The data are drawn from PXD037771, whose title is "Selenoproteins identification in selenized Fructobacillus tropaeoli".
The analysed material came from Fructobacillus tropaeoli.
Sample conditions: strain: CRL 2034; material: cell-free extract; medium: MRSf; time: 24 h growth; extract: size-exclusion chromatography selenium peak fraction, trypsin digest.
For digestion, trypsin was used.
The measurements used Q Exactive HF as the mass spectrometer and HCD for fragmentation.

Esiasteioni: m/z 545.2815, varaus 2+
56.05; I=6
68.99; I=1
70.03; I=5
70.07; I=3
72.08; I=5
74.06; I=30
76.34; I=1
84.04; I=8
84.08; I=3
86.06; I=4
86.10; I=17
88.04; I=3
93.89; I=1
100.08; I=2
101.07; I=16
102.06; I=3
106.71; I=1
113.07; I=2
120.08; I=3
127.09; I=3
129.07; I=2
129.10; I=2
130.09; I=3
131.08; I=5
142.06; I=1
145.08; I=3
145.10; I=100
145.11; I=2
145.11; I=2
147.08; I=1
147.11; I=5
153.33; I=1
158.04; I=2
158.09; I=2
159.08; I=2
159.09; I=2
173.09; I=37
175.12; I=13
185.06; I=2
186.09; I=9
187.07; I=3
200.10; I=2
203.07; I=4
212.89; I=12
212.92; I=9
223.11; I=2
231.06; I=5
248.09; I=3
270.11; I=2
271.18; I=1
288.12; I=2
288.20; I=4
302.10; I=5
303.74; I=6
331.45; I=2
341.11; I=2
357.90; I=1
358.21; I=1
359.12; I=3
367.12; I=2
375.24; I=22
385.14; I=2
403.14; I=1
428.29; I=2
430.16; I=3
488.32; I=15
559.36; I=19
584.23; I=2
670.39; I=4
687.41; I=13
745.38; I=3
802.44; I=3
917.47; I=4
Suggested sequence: TAN[Deamidated]DQALSLR
ID confidence: 99%
Next best: none
Chemical formula: C44H76N14O18
Calculated mass: 1088.5462 Da
Precursor error: +2.1 ppm
Explained intensity: 73%
Explained peaks: 74.06 a(1) | 84.04 imm. Q-NH3 | 86.10 imm. L/I | 88.04 imm. D | 101.07 imm. Q | 145.10 a(2) | 158.09 y(1)-NH3 | 159.08 int. AN[Deamidated]-CO | 173.09 b(2) | 175.12 y(1) | 187.07 int. AN[Deamidated] | 200.10 int. QA | 203.07 int. N[Deamidated]D-CO | 231.06 int. N[Deamidated]D | 270.11 b(3)-H2O | 271.18 y(2)-NH3 | 288.12 b(3) | 288.20 y(2) | 302.10 int. AN[Deamidated]D | 358.21 y(3)-NH3 | 359.12 int. N[Deamidated]DQ | 375.24 y(3) | 385.14 b(4)-H2O | 403.14 b(4) | 430.16 int. AN[Deamidated]DQ | 488.32 y(4) | 559.36 y(5) | 584.23 b(6)-H2O | 670.39 y(6)-NH3 | 687.41 y(6) | 802.44 y(7) | 917.47 y(8)